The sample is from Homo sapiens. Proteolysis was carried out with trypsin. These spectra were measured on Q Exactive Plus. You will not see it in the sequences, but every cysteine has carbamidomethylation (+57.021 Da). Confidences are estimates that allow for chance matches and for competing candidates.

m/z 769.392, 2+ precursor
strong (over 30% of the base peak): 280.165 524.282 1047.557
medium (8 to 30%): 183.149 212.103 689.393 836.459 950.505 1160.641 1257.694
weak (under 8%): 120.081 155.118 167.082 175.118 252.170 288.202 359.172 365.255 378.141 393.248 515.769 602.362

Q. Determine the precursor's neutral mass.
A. It comes to 1536.769 Da, via (m/z − 1.00728) × 2.

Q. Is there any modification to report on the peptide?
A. Yes, report phosphorylation on S1.

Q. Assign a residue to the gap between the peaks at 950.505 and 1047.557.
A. The separation is 97.052, consistent with proline (P) at residue mass 97.053.

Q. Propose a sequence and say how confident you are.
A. S(ph)LPLPNFSSLNLR
Confidence: very strong, 99%

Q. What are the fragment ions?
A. 1047.557 y9 | 524.282 y9^2+ | 280.165 b3-98 | 1160.641 y10 | 836.459 y7 | 689.393 y6 | 950.505 y8 | 212.103 int(PN) | 1257.694 y11 | 602.362 y5 | 393.248 b4-98 | 515.769 y9-17^2+ | 120.081 imm(F) | 378.141 b3 | 288.202 y2 | 175.118 y1 | 359.172 int(PNF)

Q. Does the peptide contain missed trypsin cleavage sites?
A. No, none.

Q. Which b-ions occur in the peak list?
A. b3.

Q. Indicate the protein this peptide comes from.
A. Vimentin (VIM, P08670), residues 412 to 424.